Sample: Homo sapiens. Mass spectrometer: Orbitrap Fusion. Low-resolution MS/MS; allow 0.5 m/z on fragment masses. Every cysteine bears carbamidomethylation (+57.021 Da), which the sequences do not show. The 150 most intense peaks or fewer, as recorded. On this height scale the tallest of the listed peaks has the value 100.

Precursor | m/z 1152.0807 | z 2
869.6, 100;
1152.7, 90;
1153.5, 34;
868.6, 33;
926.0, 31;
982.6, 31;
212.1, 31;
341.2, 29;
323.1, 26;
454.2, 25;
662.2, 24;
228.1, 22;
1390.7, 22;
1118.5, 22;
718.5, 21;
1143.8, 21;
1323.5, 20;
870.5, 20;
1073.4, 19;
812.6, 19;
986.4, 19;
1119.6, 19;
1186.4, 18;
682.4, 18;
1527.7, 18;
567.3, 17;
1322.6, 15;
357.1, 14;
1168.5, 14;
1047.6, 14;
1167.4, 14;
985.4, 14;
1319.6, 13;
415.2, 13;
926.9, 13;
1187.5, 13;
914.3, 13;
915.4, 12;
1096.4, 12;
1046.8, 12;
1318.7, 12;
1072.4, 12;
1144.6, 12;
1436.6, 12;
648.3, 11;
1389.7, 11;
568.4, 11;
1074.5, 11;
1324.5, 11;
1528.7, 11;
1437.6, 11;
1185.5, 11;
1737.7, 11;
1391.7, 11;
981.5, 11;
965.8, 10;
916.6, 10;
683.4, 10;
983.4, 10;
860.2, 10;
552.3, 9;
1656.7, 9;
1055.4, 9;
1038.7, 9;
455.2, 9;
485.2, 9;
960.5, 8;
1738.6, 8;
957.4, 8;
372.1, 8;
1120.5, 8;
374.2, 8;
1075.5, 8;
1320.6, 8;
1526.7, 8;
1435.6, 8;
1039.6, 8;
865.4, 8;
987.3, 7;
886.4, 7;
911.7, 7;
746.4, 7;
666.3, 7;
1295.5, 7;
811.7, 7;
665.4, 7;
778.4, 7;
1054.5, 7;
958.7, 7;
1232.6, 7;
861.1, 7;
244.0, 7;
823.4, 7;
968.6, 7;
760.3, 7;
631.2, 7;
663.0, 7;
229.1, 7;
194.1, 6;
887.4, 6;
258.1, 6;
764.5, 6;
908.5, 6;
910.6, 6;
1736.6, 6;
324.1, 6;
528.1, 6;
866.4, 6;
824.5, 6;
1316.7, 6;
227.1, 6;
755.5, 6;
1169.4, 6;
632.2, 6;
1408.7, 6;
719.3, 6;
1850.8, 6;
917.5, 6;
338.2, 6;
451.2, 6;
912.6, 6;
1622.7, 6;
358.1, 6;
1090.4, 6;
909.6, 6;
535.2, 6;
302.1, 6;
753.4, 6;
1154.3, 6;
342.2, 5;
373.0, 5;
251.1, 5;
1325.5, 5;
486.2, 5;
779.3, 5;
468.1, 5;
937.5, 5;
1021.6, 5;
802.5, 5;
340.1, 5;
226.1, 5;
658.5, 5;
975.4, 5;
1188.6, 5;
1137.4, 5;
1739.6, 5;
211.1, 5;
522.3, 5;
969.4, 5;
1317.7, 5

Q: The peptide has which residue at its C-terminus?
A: Lysine, symbol K.

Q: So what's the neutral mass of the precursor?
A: M = (m/z − 1.00728) × 2 = 2302.147 Da.

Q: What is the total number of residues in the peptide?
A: Number of residues: 19.

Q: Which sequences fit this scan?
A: LNEQYEHASIHLWDLLEGK(+8)
ID confidence: firm, 99%

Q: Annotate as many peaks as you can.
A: {"212.1": "y2", "341.2": "y3", "454.2": "y4", "567.3": "y5", "682.4": "y6", "868.6": "y7", "981.5": "y8", "1118.5": "y9", "1318.7": "y11", "1389.7": "y12", "1038.7": "y17++", "228.1": "b2", "357.1": "b3", "485.2": "b4", "648.3": "b5", "914.3": "b7", "985.4": "b8", "1072.4": "b9", "1185.5": "b10", "1322.6": "b11", "1435.6": "b12", "718.5": "b12++", "194.1": "y2-H2O", "323.1": "y3-H2O", "211.1": "b2-NH3", "340.1": "b3-NH3", "468.1": "b4-NH3", "631.2": "b5-NH3", "760.3": "b6-NH3", "1054.5": "b9-H2O", "1055.4": "b9-NH3", "1167.4": "b10-H2O", "1168.5": "b10-NH3", "886.4": "a7", "957.4": "a8", "455.2": "y4 13C", "683.4": "y6 13C", "1119.6": "y9 13C", "1169.4": "b10-NH3 13C"}